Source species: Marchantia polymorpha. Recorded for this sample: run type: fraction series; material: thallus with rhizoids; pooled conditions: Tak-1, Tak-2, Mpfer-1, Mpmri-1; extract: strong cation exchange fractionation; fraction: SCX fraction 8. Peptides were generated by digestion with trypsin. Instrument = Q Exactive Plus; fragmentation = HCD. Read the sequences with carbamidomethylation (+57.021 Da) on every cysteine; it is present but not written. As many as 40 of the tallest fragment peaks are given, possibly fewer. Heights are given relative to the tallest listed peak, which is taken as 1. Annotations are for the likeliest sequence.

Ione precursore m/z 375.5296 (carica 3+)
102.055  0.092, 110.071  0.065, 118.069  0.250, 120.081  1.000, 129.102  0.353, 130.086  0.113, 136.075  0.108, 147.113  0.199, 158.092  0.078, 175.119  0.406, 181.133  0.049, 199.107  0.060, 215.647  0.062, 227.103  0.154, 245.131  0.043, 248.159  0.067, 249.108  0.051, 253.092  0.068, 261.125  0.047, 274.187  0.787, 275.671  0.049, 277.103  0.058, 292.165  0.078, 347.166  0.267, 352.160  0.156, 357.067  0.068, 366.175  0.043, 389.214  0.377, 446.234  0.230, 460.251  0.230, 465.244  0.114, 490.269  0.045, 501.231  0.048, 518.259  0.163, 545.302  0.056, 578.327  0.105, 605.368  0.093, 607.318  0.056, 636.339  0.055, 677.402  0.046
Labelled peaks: 175.119: y1; 274.187: y2; 460.251: y4; 607.318: y5; 292.165: b2; 389.214: b3; 518.259: b4; 158.092: y1-NH3; 501.231: b4-NH3; 199.107: int PE-CO; 227.103: int PE; 261.125: int YP; 102.055: imm E; 120.081: imm F; 136.075: imm Y
Sequence: KYPEFADVR (prob. 99%)
Mods: none | Formula: C52H77N13O15 | Monoisotopic mass: 1123.5662 Da | Bond coverage: 6 of 8 | Taxon: Marchantia polymorpha | Measured neutral mass: 1123.567 Da